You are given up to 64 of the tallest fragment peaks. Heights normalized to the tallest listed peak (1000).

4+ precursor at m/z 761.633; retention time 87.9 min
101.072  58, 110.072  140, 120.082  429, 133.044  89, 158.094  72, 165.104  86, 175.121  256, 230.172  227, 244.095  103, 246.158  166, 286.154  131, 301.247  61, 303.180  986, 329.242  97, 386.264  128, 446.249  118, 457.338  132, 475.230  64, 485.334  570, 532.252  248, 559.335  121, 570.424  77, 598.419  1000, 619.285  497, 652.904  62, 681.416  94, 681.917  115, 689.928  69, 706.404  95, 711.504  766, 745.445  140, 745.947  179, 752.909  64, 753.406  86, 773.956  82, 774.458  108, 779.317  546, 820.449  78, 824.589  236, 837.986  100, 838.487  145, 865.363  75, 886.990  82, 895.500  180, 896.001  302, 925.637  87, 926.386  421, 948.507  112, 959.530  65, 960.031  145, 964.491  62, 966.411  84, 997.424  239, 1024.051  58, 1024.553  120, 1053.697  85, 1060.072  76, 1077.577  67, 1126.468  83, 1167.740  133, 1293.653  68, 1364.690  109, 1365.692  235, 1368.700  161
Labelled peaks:
598.419: b4
303.180: y2
711.504: b5
485.334: b3
779.317: y7
619.285: y6
120.082: immonium F
926.386: y8
896.001: b16^2 13C
175.121: y1
532.252: y5
997.424: y9
824.589: b6
230.172: tag ion
895.500: b16^2
745.947: b13^2 13C
960.031: b17^2 13C
838.487: b15^2 13C
110.072: immonium H
745.445: b13^2
1167.740: b10
457.338: a3
286.154: y2-NH3
386.264: b2
1024.553: b18^2 13C
681.917: b12^2 13C
774.458: b14^2 13C
244.095: internal QD
837.986: b15^2
329.242: b1
681.416: b12^2
133.044: immonium C(cam)
925.637: b7
1053.697: b9
1126.468: y10
773.956: b14^2
886.990: b16-NH3^2
570.424: a4
158.094: y1-NH3
959.530: b17^2
475.230: y4
652.904: b11^2
301.247: a1
1024.051: b18^2
101.072: immonium Q
Assignment: [TMT6plex]-VGVIILTGANHGQGQDQEAFC[Carbamidomethyl]SGGDQR (secure)
Formula: C124[13C]4H204N39[15N]O44S
Bonds covered: 24 of 26
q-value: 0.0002
Source protein: 1,4-dihydroxy-2-naphthoyl-CoA synthase (menB, B8FTZ0)
Protein positions: 58-84
Observed mass: 3042.503 Da
Stretches of unproven order: G8-A9, G24-D25

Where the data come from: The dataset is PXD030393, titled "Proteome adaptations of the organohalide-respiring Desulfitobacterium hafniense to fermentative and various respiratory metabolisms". Origin (species): Desulfitobacterium hafniense DCB-2. Sample conditions: strain: DCB-2; material: cells; extract: OFF-Gel peptide fraction; fraction: 02. Enzymatic digestion was performed using trypsin. Fragmentation by HCD; spectra measured on Orbitrap Fusion Lumos.